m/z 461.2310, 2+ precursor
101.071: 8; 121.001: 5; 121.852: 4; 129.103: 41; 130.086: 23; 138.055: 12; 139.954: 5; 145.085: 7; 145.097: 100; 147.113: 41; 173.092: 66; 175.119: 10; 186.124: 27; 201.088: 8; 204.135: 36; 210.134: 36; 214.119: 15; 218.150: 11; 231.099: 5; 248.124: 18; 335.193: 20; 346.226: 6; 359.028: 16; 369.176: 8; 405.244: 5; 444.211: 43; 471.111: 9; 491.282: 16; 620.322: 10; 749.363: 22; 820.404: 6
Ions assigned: 147.11 -> y1; 335.19 -> y3; 491.28 -> y5; 620.32 -> y6; 749.36 -> y7; 820.40 -> y8; 173.09 -> b2; 129.10 -> y1-H2O; 130.09 -> y1-NH3; 145.10 -> a2; 201.09 -> AE internal
Candidate peptides:
#1 TAEEGVSTK (0.99)
Molecular formula: C37H64N10O17
Calculated mass: 920.4451 Da
Precursor error: +2.6 ppm
Explained intensity: 55%
Bonds covered: 6 of 8
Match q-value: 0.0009
Protein's organism: Bacillus subtilis

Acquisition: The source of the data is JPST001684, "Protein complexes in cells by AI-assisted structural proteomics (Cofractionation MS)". Sample: Bacillus subtilis subsp. subtilis str. 168. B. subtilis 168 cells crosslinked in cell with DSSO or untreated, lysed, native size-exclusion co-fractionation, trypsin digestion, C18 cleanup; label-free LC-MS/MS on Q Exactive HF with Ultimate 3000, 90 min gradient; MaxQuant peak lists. Sample conditions: strain: 168. The proteins had been digested by trypsin.